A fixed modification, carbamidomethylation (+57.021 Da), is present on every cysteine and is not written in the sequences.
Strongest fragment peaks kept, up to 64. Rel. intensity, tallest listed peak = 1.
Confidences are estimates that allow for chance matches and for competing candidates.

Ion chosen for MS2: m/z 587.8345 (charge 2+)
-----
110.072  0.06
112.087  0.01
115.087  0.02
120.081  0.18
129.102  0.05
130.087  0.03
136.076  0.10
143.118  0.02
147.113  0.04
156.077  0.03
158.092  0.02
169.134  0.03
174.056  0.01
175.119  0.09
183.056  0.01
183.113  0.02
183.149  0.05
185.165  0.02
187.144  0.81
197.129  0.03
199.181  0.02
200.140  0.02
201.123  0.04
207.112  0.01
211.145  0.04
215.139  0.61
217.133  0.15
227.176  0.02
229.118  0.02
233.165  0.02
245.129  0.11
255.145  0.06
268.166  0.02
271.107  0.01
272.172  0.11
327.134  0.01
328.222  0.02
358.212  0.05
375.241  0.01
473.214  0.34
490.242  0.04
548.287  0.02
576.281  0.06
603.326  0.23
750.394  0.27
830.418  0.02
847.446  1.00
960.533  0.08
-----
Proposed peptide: TLLPFLW(diox)PR
Probability: 90%
Modified residues: dioxidation on W7 | Precursor mass error: -0.2 ppm | Bonds covered: 7 of 8 | Order not fixed by the main ion series: T1-L2
Assigned peaks:
y1: 175.119
y2: 272.172
y3: 490.242
y4: 603.326
y5: 750.394
y6: 847.446
y7: 960.533
b2: 215.139
b3: 328.222
y1-NH3: 158.092
y2-NH3: 255.145
y3-NH3: 473.214
y6-NH3: 830.418
b2-H2O: 197.129
a2: 187.144
int(LP-CO): 183.149
int(LL-CO): 199.181
int(LP): 211.145
int(PF-CO): 217.133
int(LL): 227.176
int(PF): 245.129
int(LPF): 358.212
int(PFLW(diox)): 576.281
Imm-R-NH3: 112.087
Imm-F: 120.081

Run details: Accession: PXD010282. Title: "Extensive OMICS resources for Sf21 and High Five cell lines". Species in the dataset: Spodoptera frugiperda and Trichoplusia ni. Enzyme used for proteolysis: trypsin. The software merged each recognised isotope cluster into one peak at charge 1.